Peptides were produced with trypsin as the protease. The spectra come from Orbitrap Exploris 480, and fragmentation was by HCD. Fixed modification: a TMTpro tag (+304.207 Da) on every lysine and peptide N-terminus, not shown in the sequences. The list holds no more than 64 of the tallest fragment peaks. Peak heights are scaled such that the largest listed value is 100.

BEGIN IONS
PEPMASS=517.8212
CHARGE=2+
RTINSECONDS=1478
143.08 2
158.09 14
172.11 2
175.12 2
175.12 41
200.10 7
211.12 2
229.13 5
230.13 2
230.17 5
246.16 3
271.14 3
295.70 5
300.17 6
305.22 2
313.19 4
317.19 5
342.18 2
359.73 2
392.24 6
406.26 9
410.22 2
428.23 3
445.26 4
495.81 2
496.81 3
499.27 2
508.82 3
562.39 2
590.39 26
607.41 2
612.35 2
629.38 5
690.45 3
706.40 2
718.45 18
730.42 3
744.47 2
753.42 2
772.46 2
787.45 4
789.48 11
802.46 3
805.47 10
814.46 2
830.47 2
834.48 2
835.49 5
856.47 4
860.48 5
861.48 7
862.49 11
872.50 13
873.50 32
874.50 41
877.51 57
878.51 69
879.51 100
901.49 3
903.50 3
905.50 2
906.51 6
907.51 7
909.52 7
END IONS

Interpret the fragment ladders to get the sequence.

Taking the precursor at m/z 517.8212 with its charge of 2+, we get a neutral mass of 1033.628 Da.

y series, read from the C-terminus, starting from water plus a proton (19.018):
y1 175.12: +156.10 = R
y2 246.16: +71.04 = A
y3 317.19: +71.03 = A
y4 445.26: +128.07 = Q
y6 629.38: +184.12 = possibly A + L/I
Between the last y ion and the whole peptide (MH+): 405.26 = T with the terminal +304.21

b fragments, read from the N-terminus, starting with one proton (1.007):
b1 406.26: +405.25 = T with the terminal +304.21
b3 590.39: +184.13 = possibly A + L/I
b4 718.45: +128.06 = Q
b5 789.48: +71.03 = A
Last b ion to whole peptide (MH+, less water): 227.14 = possibly A + R, or L/I + N, or Q + V

These singly charged ions give only part of the sequence: T<gap 184.13>QAAR.

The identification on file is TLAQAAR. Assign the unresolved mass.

Gap 184.13 -> LA (184.121)
Calculated mass 1033.620 Da; observed 1033.628 Da.

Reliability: 95%
Peak annotations: 158.09 y1-NH3, 175.12 y1, 229.13 y2-NH3, 246.16 y2, 271.14 AQA internal, 300.17 y3-NH3, 305.22 intact tag, 313.19 LAQ internal, 317.19 y3, 342.18 AQAA internal, 406.26 b1, 428.23 y4-NH3, 445.26 y4, 499.27 y5-NH3, 508.82 prec-H2O++, 562.39 a3, 590.39 b3, 612.35 y6-NH3, 629.38 y6, 690.45 a4, 718.45 b4, 772.46 b5-NH3, 789.48 b5